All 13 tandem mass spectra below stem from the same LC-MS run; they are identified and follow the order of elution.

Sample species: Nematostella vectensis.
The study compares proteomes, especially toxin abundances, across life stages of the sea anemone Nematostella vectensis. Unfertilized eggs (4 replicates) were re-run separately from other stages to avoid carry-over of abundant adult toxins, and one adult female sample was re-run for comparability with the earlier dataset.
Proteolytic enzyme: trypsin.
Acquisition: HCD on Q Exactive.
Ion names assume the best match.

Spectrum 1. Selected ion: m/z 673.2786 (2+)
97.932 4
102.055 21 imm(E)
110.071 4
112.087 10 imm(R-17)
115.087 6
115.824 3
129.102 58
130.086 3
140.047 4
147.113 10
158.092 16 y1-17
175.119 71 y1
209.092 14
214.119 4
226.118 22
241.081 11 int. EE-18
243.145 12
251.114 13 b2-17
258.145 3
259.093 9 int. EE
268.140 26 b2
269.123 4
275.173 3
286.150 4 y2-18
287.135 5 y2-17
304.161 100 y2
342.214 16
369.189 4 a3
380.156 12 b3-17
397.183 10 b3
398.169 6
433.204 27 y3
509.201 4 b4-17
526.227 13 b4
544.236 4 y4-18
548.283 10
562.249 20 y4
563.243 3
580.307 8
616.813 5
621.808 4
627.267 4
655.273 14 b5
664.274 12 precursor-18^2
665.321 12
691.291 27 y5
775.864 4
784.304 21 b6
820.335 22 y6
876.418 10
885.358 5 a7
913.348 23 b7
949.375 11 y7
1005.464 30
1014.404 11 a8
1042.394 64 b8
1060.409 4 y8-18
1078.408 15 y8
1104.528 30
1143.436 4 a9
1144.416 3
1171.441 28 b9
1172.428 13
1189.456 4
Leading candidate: (-17.03)-QREEEEEEER, probability 0.99

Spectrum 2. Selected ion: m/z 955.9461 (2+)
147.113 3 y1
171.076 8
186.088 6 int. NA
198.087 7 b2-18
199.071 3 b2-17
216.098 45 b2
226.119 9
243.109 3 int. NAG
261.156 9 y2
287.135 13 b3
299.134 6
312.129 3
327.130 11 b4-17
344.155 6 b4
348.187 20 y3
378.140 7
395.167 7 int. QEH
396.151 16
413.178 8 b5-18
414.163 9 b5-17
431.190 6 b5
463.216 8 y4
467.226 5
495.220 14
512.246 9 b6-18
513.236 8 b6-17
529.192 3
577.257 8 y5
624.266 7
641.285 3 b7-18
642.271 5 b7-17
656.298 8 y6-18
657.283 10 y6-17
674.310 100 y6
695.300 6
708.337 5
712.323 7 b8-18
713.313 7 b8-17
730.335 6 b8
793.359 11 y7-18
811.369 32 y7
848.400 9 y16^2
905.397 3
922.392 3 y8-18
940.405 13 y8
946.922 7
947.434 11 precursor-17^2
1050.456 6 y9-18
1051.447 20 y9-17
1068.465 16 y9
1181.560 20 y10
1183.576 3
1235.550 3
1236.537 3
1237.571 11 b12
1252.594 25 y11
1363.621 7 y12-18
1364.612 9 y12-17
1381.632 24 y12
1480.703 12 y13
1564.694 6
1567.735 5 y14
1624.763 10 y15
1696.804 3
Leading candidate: TNAGSVEAIQEHPNDSNK, probability 0.99

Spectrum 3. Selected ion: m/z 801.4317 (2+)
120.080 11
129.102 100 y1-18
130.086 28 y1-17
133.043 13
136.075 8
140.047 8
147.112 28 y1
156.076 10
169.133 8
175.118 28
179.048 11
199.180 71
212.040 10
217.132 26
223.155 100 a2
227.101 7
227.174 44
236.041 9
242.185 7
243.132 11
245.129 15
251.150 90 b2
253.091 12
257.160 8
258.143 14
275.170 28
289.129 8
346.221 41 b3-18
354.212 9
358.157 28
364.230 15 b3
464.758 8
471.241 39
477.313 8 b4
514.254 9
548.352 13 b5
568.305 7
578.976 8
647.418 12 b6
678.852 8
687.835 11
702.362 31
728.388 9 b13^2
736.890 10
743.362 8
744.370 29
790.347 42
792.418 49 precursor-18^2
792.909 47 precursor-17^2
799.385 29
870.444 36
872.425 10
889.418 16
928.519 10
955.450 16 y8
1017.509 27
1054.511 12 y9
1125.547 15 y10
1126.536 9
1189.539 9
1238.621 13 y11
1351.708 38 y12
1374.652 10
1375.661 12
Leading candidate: HILLAVANDEELHK, probability 0.90

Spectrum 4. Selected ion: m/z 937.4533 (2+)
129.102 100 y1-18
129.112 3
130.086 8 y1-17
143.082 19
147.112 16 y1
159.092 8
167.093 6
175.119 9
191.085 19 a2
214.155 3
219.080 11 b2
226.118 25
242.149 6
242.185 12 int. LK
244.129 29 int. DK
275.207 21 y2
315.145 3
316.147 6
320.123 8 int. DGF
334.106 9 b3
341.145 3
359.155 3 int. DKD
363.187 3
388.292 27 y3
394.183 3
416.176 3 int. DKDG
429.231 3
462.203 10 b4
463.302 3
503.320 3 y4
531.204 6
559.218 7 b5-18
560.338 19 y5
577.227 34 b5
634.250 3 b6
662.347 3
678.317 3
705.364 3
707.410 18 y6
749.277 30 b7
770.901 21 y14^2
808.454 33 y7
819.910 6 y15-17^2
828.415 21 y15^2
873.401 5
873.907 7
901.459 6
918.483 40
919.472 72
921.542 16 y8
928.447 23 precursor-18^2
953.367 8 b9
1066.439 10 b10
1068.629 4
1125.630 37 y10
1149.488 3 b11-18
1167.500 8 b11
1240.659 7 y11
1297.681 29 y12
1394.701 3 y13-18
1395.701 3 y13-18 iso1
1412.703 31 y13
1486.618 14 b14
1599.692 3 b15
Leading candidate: SMDKDGDGFITFGDLKK, probability 0.99

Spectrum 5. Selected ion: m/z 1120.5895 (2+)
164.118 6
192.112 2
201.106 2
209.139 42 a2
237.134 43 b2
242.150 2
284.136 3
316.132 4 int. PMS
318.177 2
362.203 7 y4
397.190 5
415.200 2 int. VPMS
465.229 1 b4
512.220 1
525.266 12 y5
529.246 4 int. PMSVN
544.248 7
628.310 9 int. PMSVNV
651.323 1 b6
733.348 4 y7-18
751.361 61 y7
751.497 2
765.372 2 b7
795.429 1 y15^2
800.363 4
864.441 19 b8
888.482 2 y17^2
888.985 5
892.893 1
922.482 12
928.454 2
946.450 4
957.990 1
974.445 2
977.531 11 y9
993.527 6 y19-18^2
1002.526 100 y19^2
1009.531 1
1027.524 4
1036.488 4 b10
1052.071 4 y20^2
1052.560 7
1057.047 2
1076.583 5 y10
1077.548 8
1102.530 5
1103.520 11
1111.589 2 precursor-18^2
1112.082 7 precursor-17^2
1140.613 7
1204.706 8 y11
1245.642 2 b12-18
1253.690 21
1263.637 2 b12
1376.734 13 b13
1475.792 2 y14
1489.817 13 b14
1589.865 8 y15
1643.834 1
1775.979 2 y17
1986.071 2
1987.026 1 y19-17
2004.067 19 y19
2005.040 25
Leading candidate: HVPMSVNVGDKVLLPEYGGTK, probability 0.99

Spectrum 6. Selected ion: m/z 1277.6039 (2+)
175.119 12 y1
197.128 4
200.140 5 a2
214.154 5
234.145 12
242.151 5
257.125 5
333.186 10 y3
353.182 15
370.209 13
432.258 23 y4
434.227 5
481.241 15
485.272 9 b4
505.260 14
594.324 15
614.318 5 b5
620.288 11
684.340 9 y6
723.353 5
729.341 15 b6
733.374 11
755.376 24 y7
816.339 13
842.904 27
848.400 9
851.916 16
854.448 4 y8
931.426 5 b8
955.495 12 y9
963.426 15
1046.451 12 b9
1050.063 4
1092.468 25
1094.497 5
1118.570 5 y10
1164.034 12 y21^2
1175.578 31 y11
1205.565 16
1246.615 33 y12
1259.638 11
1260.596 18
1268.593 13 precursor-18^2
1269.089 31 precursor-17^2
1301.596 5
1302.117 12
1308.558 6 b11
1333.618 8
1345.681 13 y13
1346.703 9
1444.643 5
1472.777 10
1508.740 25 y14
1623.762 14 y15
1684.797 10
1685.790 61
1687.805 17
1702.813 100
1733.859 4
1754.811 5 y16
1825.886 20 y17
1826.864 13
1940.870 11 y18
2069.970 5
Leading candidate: NIKEEDAMDYVAGYTVAHDVSAR, probability 0.99

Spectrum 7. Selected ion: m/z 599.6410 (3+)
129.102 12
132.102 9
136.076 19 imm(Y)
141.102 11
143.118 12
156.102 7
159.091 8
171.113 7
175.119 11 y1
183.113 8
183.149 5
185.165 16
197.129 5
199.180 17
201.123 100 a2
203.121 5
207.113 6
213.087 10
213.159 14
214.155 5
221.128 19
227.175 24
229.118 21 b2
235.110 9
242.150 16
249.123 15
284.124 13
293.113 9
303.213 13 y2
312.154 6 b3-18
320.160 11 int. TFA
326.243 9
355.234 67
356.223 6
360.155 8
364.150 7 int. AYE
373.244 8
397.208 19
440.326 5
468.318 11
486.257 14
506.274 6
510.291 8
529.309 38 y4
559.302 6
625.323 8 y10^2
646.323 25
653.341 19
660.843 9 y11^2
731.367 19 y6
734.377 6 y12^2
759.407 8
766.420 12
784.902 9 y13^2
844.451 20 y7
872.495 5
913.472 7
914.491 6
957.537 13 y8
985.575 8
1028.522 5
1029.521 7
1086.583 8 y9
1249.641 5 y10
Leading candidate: DITFAYEILSDPEKR, probability 0.99

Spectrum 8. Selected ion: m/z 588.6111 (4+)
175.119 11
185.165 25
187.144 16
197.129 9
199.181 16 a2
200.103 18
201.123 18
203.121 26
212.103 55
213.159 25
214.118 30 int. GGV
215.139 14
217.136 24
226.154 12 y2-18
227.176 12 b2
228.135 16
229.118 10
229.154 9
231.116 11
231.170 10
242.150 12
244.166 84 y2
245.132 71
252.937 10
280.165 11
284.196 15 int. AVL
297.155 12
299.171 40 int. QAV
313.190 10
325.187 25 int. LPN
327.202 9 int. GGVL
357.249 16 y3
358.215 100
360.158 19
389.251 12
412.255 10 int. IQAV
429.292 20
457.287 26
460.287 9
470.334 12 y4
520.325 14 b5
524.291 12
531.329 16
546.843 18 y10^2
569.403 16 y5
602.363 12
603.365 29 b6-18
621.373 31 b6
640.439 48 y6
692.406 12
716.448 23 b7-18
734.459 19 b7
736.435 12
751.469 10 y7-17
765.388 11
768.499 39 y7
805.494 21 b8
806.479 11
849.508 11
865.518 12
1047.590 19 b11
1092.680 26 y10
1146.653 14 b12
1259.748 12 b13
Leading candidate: LLHGVTIAQGGVLPNIQAVLLPK, probability 0.99

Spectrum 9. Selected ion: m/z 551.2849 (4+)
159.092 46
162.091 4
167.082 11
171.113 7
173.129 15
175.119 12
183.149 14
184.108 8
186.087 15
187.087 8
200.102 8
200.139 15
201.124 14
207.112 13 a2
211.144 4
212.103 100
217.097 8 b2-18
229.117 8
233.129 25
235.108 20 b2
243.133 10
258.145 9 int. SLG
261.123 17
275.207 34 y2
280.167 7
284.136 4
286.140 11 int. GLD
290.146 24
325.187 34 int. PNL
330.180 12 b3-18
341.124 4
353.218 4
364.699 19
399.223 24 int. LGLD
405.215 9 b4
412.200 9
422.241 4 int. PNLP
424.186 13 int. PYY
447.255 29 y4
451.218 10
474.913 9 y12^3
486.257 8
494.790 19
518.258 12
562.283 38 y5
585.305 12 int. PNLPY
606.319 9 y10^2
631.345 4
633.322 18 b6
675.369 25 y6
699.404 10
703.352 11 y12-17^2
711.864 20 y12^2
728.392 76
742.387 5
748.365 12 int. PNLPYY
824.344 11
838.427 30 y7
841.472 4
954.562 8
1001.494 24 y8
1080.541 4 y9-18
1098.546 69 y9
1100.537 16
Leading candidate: FSLGLDFPNLPYYIDGDKK, probability 0.99

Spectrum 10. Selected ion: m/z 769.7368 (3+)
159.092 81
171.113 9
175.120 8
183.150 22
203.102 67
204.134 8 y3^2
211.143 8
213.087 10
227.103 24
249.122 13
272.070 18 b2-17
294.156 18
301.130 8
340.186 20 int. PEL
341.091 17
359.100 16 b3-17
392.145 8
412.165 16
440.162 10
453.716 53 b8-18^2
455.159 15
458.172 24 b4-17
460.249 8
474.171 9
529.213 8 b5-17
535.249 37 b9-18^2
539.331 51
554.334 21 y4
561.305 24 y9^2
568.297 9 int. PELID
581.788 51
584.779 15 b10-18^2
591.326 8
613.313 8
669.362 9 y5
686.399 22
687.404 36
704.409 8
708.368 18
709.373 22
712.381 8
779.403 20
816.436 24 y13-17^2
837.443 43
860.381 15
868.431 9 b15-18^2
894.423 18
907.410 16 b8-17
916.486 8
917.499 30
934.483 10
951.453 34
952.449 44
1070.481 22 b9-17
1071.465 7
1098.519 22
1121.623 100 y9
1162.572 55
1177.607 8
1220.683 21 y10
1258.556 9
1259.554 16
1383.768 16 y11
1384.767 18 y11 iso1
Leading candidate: QC(+57.02)SVAIQHYVPELIDFFIK, probability 0.90

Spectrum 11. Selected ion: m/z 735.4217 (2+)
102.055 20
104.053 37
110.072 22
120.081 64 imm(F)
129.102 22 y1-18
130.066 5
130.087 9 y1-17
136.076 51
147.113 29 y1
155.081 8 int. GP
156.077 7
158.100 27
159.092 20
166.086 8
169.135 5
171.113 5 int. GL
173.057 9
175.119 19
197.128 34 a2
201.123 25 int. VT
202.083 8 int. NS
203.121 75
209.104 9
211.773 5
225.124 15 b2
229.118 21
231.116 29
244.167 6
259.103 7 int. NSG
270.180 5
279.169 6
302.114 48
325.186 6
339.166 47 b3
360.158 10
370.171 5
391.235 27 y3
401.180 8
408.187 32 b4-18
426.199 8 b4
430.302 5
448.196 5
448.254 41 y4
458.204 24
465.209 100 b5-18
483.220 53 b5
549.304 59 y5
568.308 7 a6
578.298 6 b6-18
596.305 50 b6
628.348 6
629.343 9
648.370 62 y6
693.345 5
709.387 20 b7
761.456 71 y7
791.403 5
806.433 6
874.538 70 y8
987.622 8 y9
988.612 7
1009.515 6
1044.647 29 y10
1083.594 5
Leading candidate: (-17.03)-QLNSGLLLVTGPFK, probability 0.99

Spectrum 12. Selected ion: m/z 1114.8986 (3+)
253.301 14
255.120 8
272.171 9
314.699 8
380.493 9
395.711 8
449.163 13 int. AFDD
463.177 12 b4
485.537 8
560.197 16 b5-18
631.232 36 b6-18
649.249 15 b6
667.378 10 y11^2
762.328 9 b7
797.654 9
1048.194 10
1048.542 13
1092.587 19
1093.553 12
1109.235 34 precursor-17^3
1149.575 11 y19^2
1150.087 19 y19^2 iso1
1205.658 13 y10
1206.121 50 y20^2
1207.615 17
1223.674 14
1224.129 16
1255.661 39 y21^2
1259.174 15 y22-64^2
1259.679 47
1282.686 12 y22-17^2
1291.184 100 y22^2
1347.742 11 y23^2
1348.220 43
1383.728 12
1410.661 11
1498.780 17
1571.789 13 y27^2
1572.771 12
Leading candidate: EAFDDAIAVLDNLKDESYKDSTLIM(+15.99)QLLR, probability 0.90

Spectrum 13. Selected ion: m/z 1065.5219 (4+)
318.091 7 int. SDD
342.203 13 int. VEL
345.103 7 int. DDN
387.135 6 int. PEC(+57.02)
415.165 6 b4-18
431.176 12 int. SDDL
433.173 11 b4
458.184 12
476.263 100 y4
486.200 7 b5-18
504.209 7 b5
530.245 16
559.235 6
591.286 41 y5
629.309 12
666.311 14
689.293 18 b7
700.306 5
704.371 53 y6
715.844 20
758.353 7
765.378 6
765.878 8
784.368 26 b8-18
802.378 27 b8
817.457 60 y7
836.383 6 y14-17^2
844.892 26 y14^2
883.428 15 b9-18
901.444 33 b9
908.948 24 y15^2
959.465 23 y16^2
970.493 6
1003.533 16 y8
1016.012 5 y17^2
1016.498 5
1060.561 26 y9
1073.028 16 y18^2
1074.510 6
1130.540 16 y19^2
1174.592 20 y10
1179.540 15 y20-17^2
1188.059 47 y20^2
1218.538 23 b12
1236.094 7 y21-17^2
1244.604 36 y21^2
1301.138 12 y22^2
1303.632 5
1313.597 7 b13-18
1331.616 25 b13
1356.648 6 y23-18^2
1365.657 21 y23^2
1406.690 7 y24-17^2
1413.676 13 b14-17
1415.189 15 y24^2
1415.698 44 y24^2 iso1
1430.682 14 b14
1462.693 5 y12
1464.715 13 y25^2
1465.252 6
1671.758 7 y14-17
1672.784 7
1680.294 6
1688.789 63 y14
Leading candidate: SVMDAGQLVSDDLVVELIDDNLTKPEC(+57.02)QNGWLLDGFPR, probability 0.99